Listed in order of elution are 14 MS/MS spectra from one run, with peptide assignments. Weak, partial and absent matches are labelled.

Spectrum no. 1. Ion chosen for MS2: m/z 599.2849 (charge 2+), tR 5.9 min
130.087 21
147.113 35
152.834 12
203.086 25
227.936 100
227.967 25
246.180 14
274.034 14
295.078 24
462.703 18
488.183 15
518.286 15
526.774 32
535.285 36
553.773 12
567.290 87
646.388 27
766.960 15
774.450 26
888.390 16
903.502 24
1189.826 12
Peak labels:
y1 +K: 147.113
y2 +V: 246.180
y5 +SNA: 518.286
y6 +K: 646.388
y7 +Q: 774.450
y8 +E: 903.502
b2 +M[Oxidation]M[Oxidation]: 295.078
y1-NH3: 130.087
b4-CH4SO: 488.183
b8-CH4SO: 888.390
precursor-CH4SO^2+: 567.290
Putative peptide: M[Oxidation]M[Oxidation]EQKSNAVK 99%
Cleavages seen: 6 of 9

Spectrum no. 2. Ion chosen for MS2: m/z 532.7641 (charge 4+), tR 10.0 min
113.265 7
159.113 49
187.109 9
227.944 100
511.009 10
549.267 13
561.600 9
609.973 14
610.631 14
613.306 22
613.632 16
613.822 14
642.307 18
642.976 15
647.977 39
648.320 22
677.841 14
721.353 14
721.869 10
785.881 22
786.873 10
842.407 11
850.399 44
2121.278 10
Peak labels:
y9^2+: 549.267
y10^2+ +K: 613.306
y11^2+ +E: 677.841
y12^2+ +S: 721.353
y13^2+ +E: 785.881
y14^2+ +E: 850.399
y15^3+ +K: 609.973
y16^3+ +N: 647.977
y17^4+ +V: 511.009
b2 +SV: 187.109
a2: 159.113
Putative peptide: SVNKEESEKERPEEQGPR 90%
Cleavages seen: 9 of 17

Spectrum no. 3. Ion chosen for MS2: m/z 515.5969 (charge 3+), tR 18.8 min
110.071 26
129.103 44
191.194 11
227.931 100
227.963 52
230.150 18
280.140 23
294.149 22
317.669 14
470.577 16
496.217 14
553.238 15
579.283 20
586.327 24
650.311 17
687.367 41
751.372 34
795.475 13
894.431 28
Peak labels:
y2 +M[Oxidation]K: 294.149
y5 +GLD: 579.283
y7 +TA: 751.372
b3 +AAH: 280.140
b5 +SE: 496.217
b6 +G: 553.238
y1-H2O: 129.103
y2-CH4SO: 230.150
y7-CH4SO: 687.367
immonium H: 110.071
Putative peptide: AAHSEGKITAGLDM[Oxidation]K 99%
Cleavages seen: 6 of 14

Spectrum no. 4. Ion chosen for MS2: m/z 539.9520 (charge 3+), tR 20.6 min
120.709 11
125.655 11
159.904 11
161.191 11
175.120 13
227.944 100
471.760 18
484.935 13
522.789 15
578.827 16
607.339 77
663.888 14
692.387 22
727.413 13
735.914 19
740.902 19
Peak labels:
y1 +R: 175.120
y7^2+: 471.760
y9^2+ +LT: 578.827
y10^2+ +G: 607.339
y11^2+ +L: 663.888
y12^2+ +G: 692.387
y13^2+ +S: 735.914
Putative peptide: M[Oxidation]SGLGLTPEEKQRR 99%
Cleavages seen: 7 of 13

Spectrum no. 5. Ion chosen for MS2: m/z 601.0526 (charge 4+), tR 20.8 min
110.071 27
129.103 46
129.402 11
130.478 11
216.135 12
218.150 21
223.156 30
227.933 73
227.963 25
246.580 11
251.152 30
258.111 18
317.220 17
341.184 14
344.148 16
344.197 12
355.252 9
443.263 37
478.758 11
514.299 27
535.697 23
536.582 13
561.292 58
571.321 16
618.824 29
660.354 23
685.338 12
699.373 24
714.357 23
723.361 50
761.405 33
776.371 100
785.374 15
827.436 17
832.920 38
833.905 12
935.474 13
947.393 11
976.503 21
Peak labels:
y2 +AK: 218.150
y3 +V: 317.220
y5 +DE: 561.292
y6 +V: 660.354
y7 +T: 761.405
y10 +SGA: 976.503
y14^2+: 723.361
b2 +SK: 216.135
b4 +GA: 344.197
b5 +V: 443.263
b6 +A: 514.299
b7 +G: 571.321
b8 +Q: 699.373
b9 +Q: 827.436
b16^2+: 785.374
y1-H2O: 129.103
y14-H2O^2+: 714.357
b8-H2O^2+: 341.184
b16-H2O^2+: 776.371
int. QE: 258.111
int. VDE: 344.148
Putative peptide: SKGAVAGQQEPDKESGATVDEVAK 99%
Cleavages seen: 15 of 23

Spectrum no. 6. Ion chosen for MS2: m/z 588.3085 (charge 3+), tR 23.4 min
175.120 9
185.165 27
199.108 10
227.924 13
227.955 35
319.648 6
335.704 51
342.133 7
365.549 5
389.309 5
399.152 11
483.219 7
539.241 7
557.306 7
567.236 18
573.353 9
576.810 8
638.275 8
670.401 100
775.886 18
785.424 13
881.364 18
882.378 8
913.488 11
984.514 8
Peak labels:
y1 +R: 175.120
y5: 573.353
y6 +P: 670.401
y6^2+: 335.704
y7 +D: 785.424
y8 +Q: 913.488
y9 +A: 984.514
y11^2+ +PA: 576.810
y15^2+: 775.886
a2: 185.165
int. PED: 342.133
int. PEDG: 399.152
int. PAAQD: 483.219
Putative peptide: VIPEDGPAAQDPGNVKR 99%
Cleavages seen: 8 of 16

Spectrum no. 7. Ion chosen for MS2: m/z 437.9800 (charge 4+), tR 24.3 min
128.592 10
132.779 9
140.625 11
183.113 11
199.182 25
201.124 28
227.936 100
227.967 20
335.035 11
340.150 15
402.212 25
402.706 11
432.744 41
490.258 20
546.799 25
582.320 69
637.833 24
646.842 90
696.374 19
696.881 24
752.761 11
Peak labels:
y7^2+: 432.744
y8^2+ +D: 490.258
y9^2+ +L: 546.799
y10^2+ +A: 582.320
y11^2+ +E: 646.842
y12^2+ +V: 696.374
y11-H2O^2+: 637.833
b3-H2O: 340.150
a2: 201.124
y12^2+ isotope: 696.881
Putative peptide: VEEVEALDRKGYNAR 90%
Cleavages seen: 6 of 14

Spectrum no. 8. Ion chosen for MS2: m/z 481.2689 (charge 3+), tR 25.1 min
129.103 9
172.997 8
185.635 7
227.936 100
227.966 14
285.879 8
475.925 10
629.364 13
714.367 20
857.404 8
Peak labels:
y5: 629.364
b6: 714.367
y1-H2O: 129.103
Putative peptide: KLELDDVPEKQK 60%

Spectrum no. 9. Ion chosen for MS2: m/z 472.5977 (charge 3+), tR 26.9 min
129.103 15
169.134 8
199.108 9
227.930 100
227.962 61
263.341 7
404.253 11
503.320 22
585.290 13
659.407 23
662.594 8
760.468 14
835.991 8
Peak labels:
y3 +KEK: 404.253
y4 +V: 503.320
y6 +GV: 659.407
y7 +T: 760.468
b2 +TP: 199.108
b6: 585.290
y1-H2O: 129.103
Putative peptide: TPVTDAATGVVKEK 90%
Cleavages seen: 6 of 13

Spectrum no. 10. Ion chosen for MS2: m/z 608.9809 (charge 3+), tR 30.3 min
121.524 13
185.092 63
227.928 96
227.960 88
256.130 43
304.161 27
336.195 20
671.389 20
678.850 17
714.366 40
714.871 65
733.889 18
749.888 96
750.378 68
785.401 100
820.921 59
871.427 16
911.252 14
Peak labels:
y6: 671.389
y6^2+: 336.195
y12^2+: 678.850
y13^2+ +A: 714.366
y14^2+ +A: 749.888
y15^2+ +A: 785.401
y16^2+ +A: 820.921
b2 +[Acetyl]-AA: 185.092
b3 +A: 256.130
y13^2+ isotope: 714.871
Putative peptide: [Acetyl]-AAAAAAAEREAEPAKEAR 90%
Cleavages seen: 6 of 17

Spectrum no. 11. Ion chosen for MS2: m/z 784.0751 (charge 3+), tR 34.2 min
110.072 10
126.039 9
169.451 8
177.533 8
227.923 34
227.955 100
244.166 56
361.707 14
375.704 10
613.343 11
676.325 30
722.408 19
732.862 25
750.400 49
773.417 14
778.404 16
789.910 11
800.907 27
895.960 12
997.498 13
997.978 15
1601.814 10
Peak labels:
y2 +PK: 244.166
y7: 773.417
y16^2+: 800.907
b7: 613.343
b8 +H: 750.400
b8^2+: 375.704
b15^2+: 676.325
b16^2+ +L: 732.862
b21^2+: 997.498
a8: 722.408
precursor-NH3^3+: 778.404
immonium H: 110.072
Putative peptide: GRAVAGTHPSGSGSELLTEEGLPK 90%
Cleavages seen: 7 of 23

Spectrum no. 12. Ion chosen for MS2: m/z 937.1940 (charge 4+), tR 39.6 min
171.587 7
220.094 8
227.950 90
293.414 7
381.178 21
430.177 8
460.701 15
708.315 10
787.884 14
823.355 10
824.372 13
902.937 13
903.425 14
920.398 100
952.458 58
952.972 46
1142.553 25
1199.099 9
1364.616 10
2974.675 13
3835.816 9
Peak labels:
y6: 708.315
y7 +D: 823.355
y8 +P: 920.398
y8^2+: 460.701
b16^2+: 902.937
b17^2+ +V: 952.458
b21^2+: 1142.553
b22^2+ +L: 1199.099
int. PPAD: 381.178
Putative peptide: TLDPEHLGQDGVQREEVPPADLSDQVPDTDSETR 60%

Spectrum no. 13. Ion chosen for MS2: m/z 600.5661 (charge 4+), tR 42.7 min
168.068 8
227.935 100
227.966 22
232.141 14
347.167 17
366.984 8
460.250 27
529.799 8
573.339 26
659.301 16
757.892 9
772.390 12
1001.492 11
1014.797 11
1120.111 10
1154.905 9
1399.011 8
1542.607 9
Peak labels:
y2 +GR: 232.141
y3 +D: 347.167
y4 +L: 460.250
y5 +L: 573.339
y15^2+: 757.892
b5: 659.301
b6 +L: 772.390
Putative peptide: ERVC[Carbamidomethyl]NLIDSGPKEGASILLDGR 90%
Cleavages seen: 7 of 21

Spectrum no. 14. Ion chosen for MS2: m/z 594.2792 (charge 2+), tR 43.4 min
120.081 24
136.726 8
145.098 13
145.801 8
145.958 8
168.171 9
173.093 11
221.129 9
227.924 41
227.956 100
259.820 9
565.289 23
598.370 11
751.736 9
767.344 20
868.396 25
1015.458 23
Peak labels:
y4: 565.289
y6 +SD: 767.344
y7 +T: 868.396
y8 +F: 1015.458
b2 +TA: 173.093
a2: 145.098
immonium F: 120.081
Putative peptide: TAFTSDGWFR 90%
Cleavages seen: 4 of 9

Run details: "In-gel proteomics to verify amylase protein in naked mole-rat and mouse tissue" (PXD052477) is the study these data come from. The study's record names Mus musculus and Heterocephalus glaber. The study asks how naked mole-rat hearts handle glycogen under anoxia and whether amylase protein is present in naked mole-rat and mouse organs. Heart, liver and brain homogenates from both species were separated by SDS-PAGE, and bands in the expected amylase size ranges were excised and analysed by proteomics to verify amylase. Sample details: extract: in-gel tryptic digest. Enzyme used for proteolysis: trypsin. Note that the data were acquired on Orbitrap Exploris 480 with HCD fragmentation.